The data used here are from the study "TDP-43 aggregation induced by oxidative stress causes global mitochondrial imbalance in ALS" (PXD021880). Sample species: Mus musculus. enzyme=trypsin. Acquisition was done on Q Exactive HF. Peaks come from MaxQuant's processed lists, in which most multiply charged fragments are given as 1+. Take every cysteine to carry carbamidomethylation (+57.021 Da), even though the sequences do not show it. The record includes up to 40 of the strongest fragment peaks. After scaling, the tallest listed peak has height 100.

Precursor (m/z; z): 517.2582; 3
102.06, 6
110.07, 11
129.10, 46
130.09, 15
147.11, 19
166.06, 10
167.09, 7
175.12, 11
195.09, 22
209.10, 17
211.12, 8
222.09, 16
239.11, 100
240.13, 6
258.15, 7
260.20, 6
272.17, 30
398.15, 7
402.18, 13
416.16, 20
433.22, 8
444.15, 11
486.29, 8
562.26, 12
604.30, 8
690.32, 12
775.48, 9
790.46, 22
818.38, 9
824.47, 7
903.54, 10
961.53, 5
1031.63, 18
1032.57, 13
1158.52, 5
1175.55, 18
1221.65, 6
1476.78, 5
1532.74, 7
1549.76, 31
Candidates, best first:
1. RFEEQQKNDVEK (almost certain)
Chemical formula: C65H104N20O24; Calculated mass: 1548.7532 Da; Backbone bonds with an ion: 7 of 11; Taxon: Mus musculus; Measured neutral mass: 1548.753 Da; Order not shown by the fragments: R1-E3, N8-D9, V10-E11
Ions assigned: 129.10 [y1-H2O] | 1549.76 [precursor] | 147.11 [y1] | 1175.55 [b9] | 130.09 [y1-NH3] | 562.26 [b4] | 690.32 [b5] | 818.38 [b6] | 433.22 [b3] | 604.30 [y5] | 258.15 [y2-H2O] | 102.06 [imm. E] | 1158.52 [b9-NH3]